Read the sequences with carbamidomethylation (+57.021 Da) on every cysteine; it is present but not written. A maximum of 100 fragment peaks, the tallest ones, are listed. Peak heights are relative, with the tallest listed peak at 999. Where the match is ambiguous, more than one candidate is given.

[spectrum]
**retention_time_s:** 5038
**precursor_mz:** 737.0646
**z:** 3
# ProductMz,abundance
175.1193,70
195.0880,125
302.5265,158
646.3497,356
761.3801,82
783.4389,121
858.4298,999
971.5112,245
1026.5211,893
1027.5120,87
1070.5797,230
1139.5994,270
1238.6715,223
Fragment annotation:
175.1193,y1 +R
646.3497,y6
761.3801,y7 +D
858.4298,y8 +P
971.5112,y9 +L
1070.5797,y10 +V
783.4389,b7
1026.5211,b10 +AGD
1139.5994,b11 +I
1238.6715,b12 +V
Suggested sequence: RLVDLADAGDIVLPDGEVVSR, 90%
Formula: C95H161N27O33; Monoisotopic mass: 2208.1750 Da; Intensity explained: 90%; Observed mass: 2208.172 Da; Residues the ladder does not order: R1-D7, A8-D10, G16-S20

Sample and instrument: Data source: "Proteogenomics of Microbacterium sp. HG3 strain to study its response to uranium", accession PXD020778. In terms of species, the sample is from Microbacterium sp. Experimental condition: strain: HG3. The protein sample was treated with trypsin for digestion. Measured on Q Exactive HF.